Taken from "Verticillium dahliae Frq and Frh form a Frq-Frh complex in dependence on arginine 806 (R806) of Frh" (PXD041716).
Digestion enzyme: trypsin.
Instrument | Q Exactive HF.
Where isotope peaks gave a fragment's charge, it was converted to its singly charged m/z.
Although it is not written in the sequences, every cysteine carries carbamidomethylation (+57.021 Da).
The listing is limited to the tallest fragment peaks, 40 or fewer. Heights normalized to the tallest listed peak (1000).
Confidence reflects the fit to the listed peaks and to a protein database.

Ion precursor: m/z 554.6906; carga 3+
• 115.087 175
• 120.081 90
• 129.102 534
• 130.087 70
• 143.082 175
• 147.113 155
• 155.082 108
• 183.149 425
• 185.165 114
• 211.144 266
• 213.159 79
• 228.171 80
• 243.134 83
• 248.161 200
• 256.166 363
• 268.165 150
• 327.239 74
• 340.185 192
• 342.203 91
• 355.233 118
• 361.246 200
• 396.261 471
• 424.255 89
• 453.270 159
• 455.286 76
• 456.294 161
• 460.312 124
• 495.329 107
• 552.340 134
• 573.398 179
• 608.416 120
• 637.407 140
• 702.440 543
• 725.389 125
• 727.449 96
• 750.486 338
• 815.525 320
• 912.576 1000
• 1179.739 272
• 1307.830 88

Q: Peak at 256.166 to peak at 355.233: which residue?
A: The observed gap, 99.067, agrees with the residue mass of valine (V), 99.068.

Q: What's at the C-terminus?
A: The residue is lysine (K).

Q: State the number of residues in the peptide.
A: It contains 16 residues.

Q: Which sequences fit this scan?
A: AALVKPGIPLEIVLTK
Certainty: 99%

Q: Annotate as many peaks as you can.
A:
- a2+, 115.087
- y1-H2O+, 129.102
- y1-NH3+, 130.087
- b2+, 143.082
- y1+, 147.113
- internal PG, 155.082
- internal IP-CO, 183.149
- internal LV-CO, 185.165
- internal IP, 211.144
- internal LV, 213.159
- a3+, 228.171
- internal LE, 243.134
- y2+, 248.161
- b3+, 256.166
- internal PGI, 268.165
- a4+, 327.239
- internal PLE, 340.185
- internal EIV, 342.203
- b4+, 355.233
- y3+, 361.246
- internal KPGI, 396.261
- internal IPLE, 453.270
- internal LEIV, 455.286
- y4+, 460.312
- internal PLEIV, 552.340
- y5+, 573.398
- b7+, 637.407
- y6+, 702.440
- b8+, 750.486
- y7+, 815.525
- y8+, 912.576
- y11+, 1179.739
- y12+, 1307.830

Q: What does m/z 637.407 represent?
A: You are looking at b7+ at m/z 637.407, which corresponds to the first 7 residues (AALVKPG), charge 1+.